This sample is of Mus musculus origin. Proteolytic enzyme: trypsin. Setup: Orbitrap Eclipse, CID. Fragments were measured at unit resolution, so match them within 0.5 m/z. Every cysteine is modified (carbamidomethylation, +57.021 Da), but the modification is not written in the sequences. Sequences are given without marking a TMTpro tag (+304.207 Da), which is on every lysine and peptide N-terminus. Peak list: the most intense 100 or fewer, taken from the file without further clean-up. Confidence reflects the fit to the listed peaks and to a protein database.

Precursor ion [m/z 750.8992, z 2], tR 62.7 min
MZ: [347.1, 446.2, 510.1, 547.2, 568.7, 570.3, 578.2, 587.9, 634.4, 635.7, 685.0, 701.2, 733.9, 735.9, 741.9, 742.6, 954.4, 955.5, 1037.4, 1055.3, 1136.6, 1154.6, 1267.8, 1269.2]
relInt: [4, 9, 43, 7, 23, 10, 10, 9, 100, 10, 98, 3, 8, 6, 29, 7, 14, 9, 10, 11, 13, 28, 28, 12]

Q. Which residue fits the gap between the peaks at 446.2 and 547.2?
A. With a residue mass of 101.0, threonine (T) matches the gap of 101.0.

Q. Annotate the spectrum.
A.
m/z 347.1: y3+
m/z 446.2: y4+
m/z 547.2: y5+
m/z 634.4: y6+
m/z 741.9: precursor-H2O++
m/z 742.6: precursor-NH3++
m/z 954.4: b7+
m/z 955.5: b7+ 13C
m/z 1037.4: b8-H2O+
m/z 1136.6: b9-H2O+
m/z 1154.6: b9+

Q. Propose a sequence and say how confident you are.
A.
#1 STAAMTSTVLTN 0.99

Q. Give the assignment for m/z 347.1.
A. What appears at m/z 347.1 is y3+, namely the last 3 residues (LTN), charge 1+.

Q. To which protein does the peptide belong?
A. Mitochondrial antiviral-signaling protein (Mavs, Q8VCF0), residues 309 to 320.